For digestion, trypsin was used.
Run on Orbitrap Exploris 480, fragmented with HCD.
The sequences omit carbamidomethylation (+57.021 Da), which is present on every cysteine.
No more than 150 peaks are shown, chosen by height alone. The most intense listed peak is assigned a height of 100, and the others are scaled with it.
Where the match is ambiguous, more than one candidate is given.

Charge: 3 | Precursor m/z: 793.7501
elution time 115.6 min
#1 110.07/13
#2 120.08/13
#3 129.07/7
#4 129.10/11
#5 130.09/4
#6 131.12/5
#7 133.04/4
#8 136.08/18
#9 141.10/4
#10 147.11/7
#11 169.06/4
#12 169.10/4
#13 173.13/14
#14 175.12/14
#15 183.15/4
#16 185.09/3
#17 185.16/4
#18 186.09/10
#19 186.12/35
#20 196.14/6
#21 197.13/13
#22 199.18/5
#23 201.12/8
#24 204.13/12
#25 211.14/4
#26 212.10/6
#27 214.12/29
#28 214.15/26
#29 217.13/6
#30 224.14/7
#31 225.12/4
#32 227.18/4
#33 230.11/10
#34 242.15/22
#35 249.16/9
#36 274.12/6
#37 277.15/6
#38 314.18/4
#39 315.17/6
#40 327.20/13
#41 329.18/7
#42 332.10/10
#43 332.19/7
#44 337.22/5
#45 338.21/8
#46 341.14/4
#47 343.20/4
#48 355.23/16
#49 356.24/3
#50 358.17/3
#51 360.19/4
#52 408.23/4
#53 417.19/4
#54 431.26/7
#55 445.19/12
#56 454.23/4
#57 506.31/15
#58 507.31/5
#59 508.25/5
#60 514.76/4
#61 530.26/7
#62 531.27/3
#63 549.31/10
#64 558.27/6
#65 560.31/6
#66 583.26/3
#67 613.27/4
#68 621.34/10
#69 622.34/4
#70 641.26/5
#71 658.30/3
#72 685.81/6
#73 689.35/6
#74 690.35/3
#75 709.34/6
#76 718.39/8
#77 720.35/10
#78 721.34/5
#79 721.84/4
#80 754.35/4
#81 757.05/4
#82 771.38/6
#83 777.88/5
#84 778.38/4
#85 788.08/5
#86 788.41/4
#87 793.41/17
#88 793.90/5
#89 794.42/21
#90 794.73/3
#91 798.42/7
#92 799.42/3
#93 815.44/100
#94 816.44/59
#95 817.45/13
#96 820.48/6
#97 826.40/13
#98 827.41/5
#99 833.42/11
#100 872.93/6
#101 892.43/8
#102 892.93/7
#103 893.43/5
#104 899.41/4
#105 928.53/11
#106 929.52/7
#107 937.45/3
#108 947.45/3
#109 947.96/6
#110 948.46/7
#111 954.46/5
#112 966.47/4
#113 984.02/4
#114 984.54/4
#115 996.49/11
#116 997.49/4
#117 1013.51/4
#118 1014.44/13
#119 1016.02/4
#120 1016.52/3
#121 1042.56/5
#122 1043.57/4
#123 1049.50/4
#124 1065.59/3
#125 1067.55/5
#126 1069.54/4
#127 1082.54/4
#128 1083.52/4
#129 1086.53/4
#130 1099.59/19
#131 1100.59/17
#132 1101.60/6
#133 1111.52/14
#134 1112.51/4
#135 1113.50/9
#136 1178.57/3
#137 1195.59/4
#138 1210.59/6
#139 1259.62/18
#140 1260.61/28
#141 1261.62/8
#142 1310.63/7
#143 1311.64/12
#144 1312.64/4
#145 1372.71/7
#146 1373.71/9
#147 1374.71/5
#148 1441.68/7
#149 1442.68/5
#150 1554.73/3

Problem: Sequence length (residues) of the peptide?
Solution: It contains 20 residues.

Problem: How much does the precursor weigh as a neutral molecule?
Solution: A neutral mass of 2378.228 Da follows from (m/z − 1.00728) × 3.

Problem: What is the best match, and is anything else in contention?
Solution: {"QLLLQTQLMDQLQHEEVQGK": "near certain"}

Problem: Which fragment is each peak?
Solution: y(1)+ +K (147.11) | y(2)+ +G (204.13) | y(3)+ +Q (332.19) | y(4)+ +V (431.26) | y(5)+ +E (560.31) | y(6)+ +E (689.35) | y(7)+ +H (826.40) | y(8)+ +Q (954.46) | y(9)+ +L (1067.55) | y(11)+ +DQ (1310.63) | y(12)+ +M (1441.68) | y(13)++ +L (777.88) | y(15)++ +TQ (892.43) | y(18)++ +LLQ (1069.54) | b(2)+ +QL (242.15) | b(3)+ +L (355.23) | y(1)-H2O+ (129.10) | y(1)-NH3+ (130.09) | y(2)-H2O+ (186.12) | y(3)-H2O+ (314.18) | y(3)-NH3+ (315.17) | y(8)-NH3+ (937.45) | y(10)-NH3+ (1178.57) | y(16)-H2O++ (947.45) | y(16)-NH3++ (947.96) | b(2)-H2O+ (224.14) | b(2)-NH3+ (225.12) | b(3)-H2O+ (337.22) | b(3)-NH3+ (338.21) | b(16)-NH3++ (966.47) | b(17)-NH3++ (1016.02) | a(2)+ (214.15) | int(QTQ) (358.17) | int(LQHE) (508.25) | immonium H (110.07) | b(3)+ isotope (356.24) | y(6)+ isotope (690.35) | y(13)++ isotope (778.38) | y(7)+ isotope (827.41) | y(15)++ isotope (892.93) | y(15)++ 2nd isotope (893.43) | y(16)-NH3++ isotope (948.46) | b(17)-NH3++ isotope (1016.52) | y(12)+ isotope (1442.68)
Likely co-fragmented peptide: NVLCGNIPPDLFAR [z=2] - y(1)+ (175.12) | b(2)+ (214.12) | b(3)+ (327.20) | y(4)+ (506.31) | y(5)+ (621.34) | b(6)+ (658.30) | y(6)+ (718.39) | b(7)+ (771.38) | y(7)+ (815.44) | y(8)+ (928.53) | y(9)+ (1042.56) | y(10)+ (1099.59) | y(11)+ (1259.62) | y(12)+ (1372.71)